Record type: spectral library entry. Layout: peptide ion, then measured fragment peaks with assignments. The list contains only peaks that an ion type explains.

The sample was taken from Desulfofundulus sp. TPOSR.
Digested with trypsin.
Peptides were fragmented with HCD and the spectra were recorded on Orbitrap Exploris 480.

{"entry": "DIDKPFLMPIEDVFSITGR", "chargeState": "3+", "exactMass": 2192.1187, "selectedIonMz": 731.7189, "moz": [104.053, 120.082, 183.150, 201.125, 211.146, 232.140, 333.192, 340.189, 358.216, 446.272, 455.218, 533.306, 617.338, 680.374, 779.437, 829.452, 894.478, 960.488, 1023.517], "i": [323, 206, 414, 346, 211, 136, 148, 176, 226, 230, 536, 499, 237, 999, 300, 575, 378, 561, 502], "assignment": ["Imm-M", "Imm-F", "internal-PI-CO", "a2", "internal-PI", "y2", "y3", "internal-PIE", "internal-PFL", "y4", "b4-NH3", "y5", "y11(2+)", "y6", "y7", "b7", "y8", "b8", "y9"]}
Est. probability: 0.99

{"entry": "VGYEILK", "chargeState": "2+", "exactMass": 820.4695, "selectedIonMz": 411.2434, "moz": [129.103, 130.087, 136.076, 147.114, 157.099, 221.094, 260.198, 293.116, 350.137, 373.283, 406.199, 463.218, 484.314, 502.327, 665.390, 722.411], "i": [190, 47, 186, 109, 147, 119, 136, 73, 235, 84, 62, 212, 40, 82, 194, 999], "assignment": ["a2", "y1-NH3", "Imm-Y", "y1", "b2", "internal-GY", "y2", "internal-YE", "internal-GYE", "y3", "internal-YEI", "internal-GYEI", "y4-H2O", "y4", "y5", "y6"]}
Est. probability: 0.99

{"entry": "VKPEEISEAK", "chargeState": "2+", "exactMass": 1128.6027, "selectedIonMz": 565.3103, "moz": [129.103, 147.113, 199.108, 211.145, 218.151, 227.104, 228.171, 356.147, 434.226, 451.729, 469.230, 507.262, 515.777, 547.311, 556.268, 676.352, 685.305, 805.396, 884.439, 902.450], "i": [999, 33, 15, 17, 55, 28, 117, 54, 48, 339, 34, 17, 105, 45, 17, 56, 40, 65, 29, 930], "assignment": ["y1-H2O", "y1", "internal-PE-CO", "b2-NH3", "y2", "internal-PE", "b2", "internal-PEE", "y4", "y8(2+)", "internal-PEEI", "y9-NH3(2+)", "y9(2+)", "y5", "internal-PEEIS", "y6", "internal-PEEISE", "y7", "y8-H2O", "y8"]}
Est. probability: 0.99

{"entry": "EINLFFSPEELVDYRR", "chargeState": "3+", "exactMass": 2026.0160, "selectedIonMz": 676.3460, "moz": [102.056, 120.082, 136.077, 175.120, 200.141, 215.140, 225.124, 228.136, 243.137, 339.167, 357.178, 375.206, 452.250, 470.266, 494.286, 580.289, 588.810, 632.329, 683.326, 691.350, 705.857, 779.392, 803.444, 835.930, 836.433, 892.958], "i": [189, 199, 63, 109, 94, 519, 71, 120, 81, 414, 162, 55, 81, 61, 213, 60, 281, 487, 65, 52, 769, 999, 106, 143, 256, 414], "assignment": ["a1", "Imm-F", "Imm-Y", "y1", "internal-IN-CO", "a2", "b2-H2O", "internal-IN", "b2", "b3-H2O", "b3", "internal-NLF", "b4-H2O", "b4", "y3", "y9-NH3(2+)", "y9(2+)", "y10(2+)", "internal-PEELVD", "y5-NH3", "y11(2+)", "y12(2+)", "y6-H2O", "y13(2+)", "y13(2+) M+1", "y14(2+)"]}
Est. probability: 0.99

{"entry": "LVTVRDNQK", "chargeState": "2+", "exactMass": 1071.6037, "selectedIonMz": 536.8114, "moz": [129.103, 130.087, 147.114, 185.165, 213.161, 258.145, 314.209, 389.218, 422.221, 430.736, 480.270, 527.806, 528.299, 660.346, 684.408, 759.418, 842.451, 843.438, 860.462, 926.523, 942.506, 959.542], "i": [169, 54, 151, 655, 215, 50, 44, 85, 43, 219, 224, 78, 178, 72, 111, 86, 57, 325, 999, 125, 71, 103], "assignment": ["y1-H2O", "y1-NH3", "y1", "a2", "b2", "y2-NH3", "b3", "y3", "y7-NH3(2+)", "y7(2+)", "y8(2+)", "p-H2O(2+)", "p-NH3(2+)", "y5", "b6", "y6", "y7-H2O", "y7-NH3", "y7", "b8", "y8-NH3", "y8"]}
Est. probability: 0.99

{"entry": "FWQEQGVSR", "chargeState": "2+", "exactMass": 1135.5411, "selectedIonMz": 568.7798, "moz": [101.071, 120.081, 159.092, 175.119, 262.152, 306.162, 315.145, 334.156, 393.203, 401.218, 418.244, 462.215, 546.304, 658.318, 675.344, 785.389, 786.378, 803.403], "i": [113, 342, 131, 98, 99, 359, 61, 208, 108, 59, 186, 54, 216, 50, 474, 90, 255, 999], "assignment": ["Imm-Q", "Imm-F", "Imm-W", "y1", "y2", "a2", "internal-WQ", "b2", "y7-H2O(2+)", "y4-NH3", "y4", "b3", "y5", "y6-NH3", "y6", "y7-H2O", "y7-NH3", "y7"]}
Est. probability: 0.99